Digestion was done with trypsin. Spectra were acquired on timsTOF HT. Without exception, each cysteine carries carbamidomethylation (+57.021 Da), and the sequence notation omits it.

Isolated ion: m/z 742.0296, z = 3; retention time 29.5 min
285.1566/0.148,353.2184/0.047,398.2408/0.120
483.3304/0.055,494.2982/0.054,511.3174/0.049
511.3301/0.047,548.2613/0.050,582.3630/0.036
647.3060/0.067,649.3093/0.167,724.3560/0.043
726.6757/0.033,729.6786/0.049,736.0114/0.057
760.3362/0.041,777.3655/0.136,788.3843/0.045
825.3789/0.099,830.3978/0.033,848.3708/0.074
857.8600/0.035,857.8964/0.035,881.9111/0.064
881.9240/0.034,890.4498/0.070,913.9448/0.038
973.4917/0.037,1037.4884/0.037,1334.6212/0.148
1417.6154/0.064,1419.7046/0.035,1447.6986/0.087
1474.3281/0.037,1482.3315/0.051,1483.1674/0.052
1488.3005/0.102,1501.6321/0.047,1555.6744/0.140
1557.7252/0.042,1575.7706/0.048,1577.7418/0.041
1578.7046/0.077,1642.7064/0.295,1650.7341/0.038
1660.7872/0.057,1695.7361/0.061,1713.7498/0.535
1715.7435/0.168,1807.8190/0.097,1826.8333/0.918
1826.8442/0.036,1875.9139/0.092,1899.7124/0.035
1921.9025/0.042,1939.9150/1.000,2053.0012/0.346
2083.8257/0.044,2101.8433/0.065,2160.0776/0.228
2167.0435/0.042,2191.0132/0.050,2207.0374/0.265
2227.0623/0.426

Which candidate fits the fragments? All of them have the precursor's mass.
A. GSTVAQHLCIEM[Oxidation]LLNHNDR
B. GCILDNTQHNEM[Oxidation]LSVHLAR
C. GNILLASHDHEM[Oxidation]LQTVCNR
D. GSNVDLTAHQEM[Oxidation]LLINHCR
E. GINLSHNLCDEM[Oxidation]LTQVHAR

C, sequence GNILLASHDHEM[Oxidation]LQTVCNR. The b and y ions that match come to 1 for A, 2 for B, 21 for C, 1 for D and 5 for E.

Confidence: very strong
Fragment matches: 548.2613 -> y4+ | 649.3093 -> y5+ | 777.3655 -> y6+ | 890.4498 -> y7+ | 1037.4884 -> y8+ | 1555.6744 -> y12+ | 1642.7064 -> y13+ | 1713.7498 -> y14+ | 1826.8333 -> y15+ | 1939.9150 -> y16+ | 647.3060 -> y16+++ | 2053.0012 -> y17+ | 2167.0435 -> y18+ | 285.1566 -> b3+ | 398.2408 -> b4+ | 511.3301 -> b5+ | 582.3630 -> b6+ | 1334.6212 -> b12+ | 1447.6986 -> b13+ | 724.3560 -> b13++ | 1575.7706 -> b14+ | 788.3843 -> b14++ | 760.3362 -> y6-NH3+ | 973.4917 -> y8-CH4SO+ | 1578.7046 -> y13-CH4SO+ | 1695.7361 -> y14-H2O+ | 848.3708 -> y14-H2O++ | 1875.9139 -> y16-CH4SO+ | 1921.9025 -> y16-H2O+ | 494.2982 -> b5-NH3+ | 830.3978 -> b15-NH3++ | 483.3304 -> a5+ | 1419.7046 -> a13+